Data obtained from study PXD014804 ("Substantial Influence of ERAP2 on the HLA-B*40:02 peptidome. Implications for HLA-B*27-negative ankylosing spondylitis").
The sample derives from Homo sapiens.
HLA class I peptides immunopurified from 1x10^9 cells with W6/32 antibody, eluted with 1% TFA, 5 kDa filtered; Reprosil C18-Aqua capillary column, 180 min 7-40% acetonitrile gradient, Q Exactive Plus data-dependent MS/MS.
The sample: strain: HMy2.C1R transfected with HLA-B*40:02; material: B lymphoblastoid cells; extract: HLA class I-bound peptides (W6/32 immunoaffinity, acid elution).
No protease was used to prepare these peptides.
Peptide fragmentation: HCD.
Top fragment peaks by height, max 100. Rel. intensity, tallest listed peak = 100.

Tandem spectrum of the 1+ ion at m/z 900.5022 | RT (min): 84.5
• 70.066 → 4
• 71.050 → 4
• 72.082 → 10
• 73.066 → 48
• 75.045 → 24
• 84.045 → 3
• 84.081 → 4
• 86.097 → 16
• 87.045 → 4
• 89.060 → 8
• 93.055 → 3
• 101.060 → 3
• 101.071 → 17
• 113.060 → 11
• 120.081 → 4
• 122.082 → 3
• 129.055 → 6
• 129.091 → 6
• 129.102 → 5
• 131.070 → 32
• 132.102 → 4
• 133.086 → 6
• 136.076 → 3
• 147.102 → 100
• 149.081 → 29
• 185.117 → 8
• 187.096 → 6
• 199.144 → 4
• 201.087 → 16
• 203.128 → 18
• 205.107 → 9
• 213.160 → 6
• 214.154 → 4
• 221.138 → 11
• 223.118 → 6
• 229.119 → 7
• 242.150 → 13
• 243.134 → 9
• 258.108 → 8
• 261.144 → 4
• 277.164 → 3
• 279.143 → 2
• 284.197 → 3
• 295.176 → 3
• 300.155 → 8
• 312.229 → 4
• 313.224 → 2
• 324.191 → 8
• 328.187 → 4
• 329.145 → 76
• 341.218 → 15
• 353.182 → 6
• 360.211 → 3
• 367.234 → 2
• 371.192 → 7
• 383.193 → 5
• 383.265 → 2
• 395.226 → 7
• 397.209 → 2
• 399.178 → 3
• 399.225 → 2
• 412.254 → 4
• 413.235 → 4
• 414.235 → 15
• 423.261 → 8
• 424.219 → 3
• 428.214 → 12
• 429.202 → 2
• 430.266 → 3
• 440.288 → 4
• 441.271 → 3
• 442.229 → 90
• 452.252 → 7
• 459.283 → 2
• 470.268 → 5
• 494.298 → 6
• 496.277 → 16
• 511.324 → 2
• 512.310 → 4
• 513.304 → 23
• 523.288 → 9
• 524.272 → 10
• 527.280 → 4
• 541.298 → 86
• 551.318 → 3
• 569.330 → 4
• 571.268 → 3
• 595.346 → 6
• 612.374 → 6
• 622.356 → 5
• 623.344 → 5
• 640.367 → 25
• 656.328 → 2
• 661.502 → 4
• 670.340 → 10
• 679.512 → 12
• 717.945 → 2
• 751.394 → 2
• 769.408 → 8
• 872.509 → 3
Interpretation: AEQLVVEL, probability 99%
Formula: C40H69N9O14
Precursor mass error: -1.6 ppm
Explained intensity: 46%
Backbone bonds with an ion: 6 of 7
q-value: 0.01
Protein: Golgin subfamily B member 1 (GOLGB1, Q14789)
Taxon: Homo sapiens
Neutral mass: 899.495 Da
Order taken from the database: A1-E2
What each peak is:
72.08: immonium V
84.05: immonium E-H2O
86.10: immonium L/I
101.07: immonium Q
132.10: y1
201.09: b2
243.13: y2-H2O
261.14: y2
312.23: int. LVV
328.19: int. VVE
329.15: b3
341.22: int. QLV
353.18: int. EQL-H2O
360.21: y3
371.19: int. EQL
414.24: a4
424.22: b4-H2O
440.29: int. QLVV
441.27: y4-H2O
442.23: b4
459.28: y4
513.30: a5
523.29: b5-H2O
524.27: b5-NH3
541.30: b5
612.37: a6
622.36: b6-H2O
623.34: b6-NH3
640.37: b6
751.39: b7-H2O
769.41: b7